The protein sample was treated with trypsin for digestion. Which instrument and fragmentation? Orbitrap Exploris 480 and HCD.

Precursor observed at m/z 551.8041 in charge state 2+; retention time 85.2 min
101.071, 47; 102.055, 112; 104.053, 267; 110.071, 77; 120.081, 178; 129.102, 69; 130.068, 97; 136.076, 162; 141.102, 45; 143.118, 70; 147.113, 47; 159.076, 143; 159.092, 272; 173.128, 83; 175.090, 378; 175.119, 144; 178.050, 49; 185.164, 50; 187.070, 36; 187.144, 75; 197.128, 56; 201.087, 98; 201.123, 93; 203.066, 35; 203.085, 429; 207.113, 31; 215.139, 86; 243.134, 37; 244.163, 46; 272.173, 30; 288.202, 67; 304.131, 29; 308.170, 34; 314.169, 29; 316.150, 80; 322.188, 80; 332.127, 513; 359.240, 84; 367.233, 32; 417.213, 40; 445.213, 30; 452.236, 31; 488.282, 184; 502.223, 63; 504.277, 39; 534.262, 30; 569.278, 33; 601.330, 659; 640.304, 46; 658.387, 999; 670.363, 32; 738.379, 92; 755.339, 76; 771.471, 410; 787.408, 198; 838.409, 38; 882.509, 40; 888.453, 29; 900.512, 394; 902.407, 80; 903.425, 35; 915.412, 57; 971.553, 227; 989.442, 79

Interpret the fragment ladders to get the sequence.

Charge 2+ and m/z 551.8041 put the neutral mass of the precursor at 1101.594 Da.

Beginning at water plus a proton (19.018), read the y ions from the C-terminus:
y1 175.119: +156.101 = R
y2 288.202: +113.083 = L/I
y3 359.240: +71.038 = A
y4 488.282: +129.042 = E
y6 658.387: +170.105 = a gap that fits A + V, or G + L/I (order open)
y7 771.471: +113.084 = L/I
y8 900.512: +129.041 = E
y9 971.553: +71.041 = A
Beyond the last y ion, up to the whole peptide (MH+): 131.05 = M

The b ions, taken from the N-terminus, build up from a proton (1.007):
b2 203.085: +202.078 = a gap that fits A + M, or D + S, or T + T (order open)
b3 332.127: +129.042 = E
b4 445.213: +113.086 = L/I

Partial sequence: MAEL<gap 170.105>EALR. Read L as L or I.

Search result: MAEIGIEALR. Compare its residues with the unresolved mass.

GI accounts for the 170.105 gap (calc. 170.106).
Its calculated mass is 1101.585 Da, and the precursor gives 1101.594.

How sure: 90%
Annotation: 175.119 (y1) | 288.202 (y2) | 359.240 (y3) | 488.282 (y4) | 658.387 (y6) | 771.471 (y7) | 900.512 (y8) | 971.553 (y9) | 203.085 (b2) | 332.127 (b3) | 445.213 (b4) | 882.509 (y8-H2O) | 175.090 (a2) | 304.131 (a3) | 417.213 (a4) | 201.087 (int AE) | 215.139 (int EI-CO) | 243.134 (int EI) | 314.169 (int AEI) | 102.055 (E immonium) | 104.053 (M immonium)
Probably co-isolated: SDIWPSELR, charge 2, m/z 551.78; its peaks: 203.066 (b2) | 316.150 (b3) | 504.277 (y4) | 601.330 (y5) | 787.408 (y6)